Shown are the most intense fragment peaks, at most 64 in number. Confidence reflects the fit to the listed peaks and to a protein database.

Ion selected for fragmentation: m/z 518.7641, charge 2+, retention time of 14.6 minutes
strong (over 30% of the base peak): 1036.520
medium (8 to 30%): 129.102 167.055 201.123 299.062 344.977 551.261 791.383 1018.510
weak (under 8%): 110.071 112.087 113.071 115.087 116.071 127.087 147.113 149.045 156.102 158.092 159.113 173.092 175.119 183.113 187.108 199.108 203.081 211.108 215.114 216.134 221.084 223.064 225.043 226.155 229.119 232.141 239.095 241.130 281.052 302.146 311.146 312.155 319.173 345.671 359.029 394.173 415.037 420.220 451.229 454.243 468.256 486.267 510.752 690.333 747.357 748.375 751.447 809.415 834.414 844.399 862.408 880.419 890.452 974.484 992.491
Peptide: EVTRMTSGR, 99%
Mods: none; Molecular formula: C40H73N15O15S; Calculated monoisotopic mass: 1035.5131 Da; Mass error: +0.5 ppm; Explained intensity: 55%; Protein: Kelch-like ECH-associated protein 1 (KEAP1, Q14145); Location: 593-601; Organism: Homo sapiens
Annotation: y1 175.119 | y2 232.141 | y3 319.173 | y4 420.220 | y5 551.261 | y8 2+ 454.243 | b2 229.119 | b4 486.267 | b8 862.408 | y1-NH3 158.092 | y2-NH3 215.114 | y3-NH3 302.146 | y6-NH3 690.333 | y6-NH3 2+ 345.671 | y7-NH3 791.383 | y8-NH3 890.452 | b2-H2O 211.108 | b3-H2O 312.155 | b4-H2O 468.256 | b8-H2O 844.399 | a2 201.123 | a8 834.414 | precursor 1036.520 | Imm-R-NH3 112.087

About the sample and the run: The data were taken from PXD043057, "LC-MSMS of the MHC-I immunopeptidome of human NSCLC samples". Source organism: Homo sapiens. Conditions of this sample: material: lung tumor tissue; clinical group: non-small cell lung carcinoma; extract: MHC class I immunoprecipitation (W6/32), eluted peptides. The peptides went into the measurement without being digested by a protease. Mass spectrometer used: orbitrap.